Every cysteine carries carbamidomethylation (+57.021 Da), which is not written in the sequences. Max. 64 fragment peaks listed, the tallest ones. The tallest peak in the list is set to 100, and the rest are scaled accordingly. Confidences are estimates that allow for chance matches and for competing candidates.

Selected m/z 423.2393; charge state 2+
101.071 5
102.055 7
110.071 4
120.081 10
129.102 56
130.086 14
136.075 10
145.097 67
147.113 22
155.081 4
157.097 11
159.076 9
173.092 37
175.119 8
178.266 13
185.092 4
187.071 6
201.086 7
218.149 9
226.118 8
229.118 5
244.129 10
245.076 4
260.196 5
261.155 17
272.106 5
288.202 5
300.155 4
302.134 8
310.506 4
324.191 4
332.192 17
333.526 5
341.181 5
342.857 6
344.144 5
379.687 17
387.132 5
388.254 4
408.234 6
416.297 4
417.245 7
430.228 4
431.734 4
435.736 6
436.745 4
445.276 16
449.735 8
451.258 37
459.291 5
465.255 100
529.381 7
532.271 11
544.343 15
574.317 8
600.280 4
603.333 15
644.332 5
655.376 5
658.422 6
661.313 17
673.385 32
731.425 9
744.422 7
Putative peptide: TAEVLANK
Probability: 0.99
Modified residues: none
Chemical formula: C36H64N10O13
Error: -1.6 ppm
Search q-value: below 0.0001
Precursor neutral mass: 844.464 Da
Fragment annotation: 147.113 y1; 261.155 y2; 332.192 y3; 445.276 y4; 544.343 y5; 673.385 y6; 744.422 y7; 173.092 b2; 302.134 b3; 129.102 y1-H2O; 130.086 y1-NH3; 244.129 y2-NH3; 655.376 y6-H2O; 155.081 b2-H2O; 145.097 a2; 300.155 internal AEV; 102.055 immonium E

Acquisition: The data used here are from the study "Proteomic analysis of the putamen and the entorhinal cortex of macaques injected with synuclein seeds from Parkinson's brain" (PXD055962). Recorded for this sample: organism: Papio (baboon). Protease used: trypsin. Note that the data were acquired on Orbitrap Fusion Lumos with HCD fragmentation.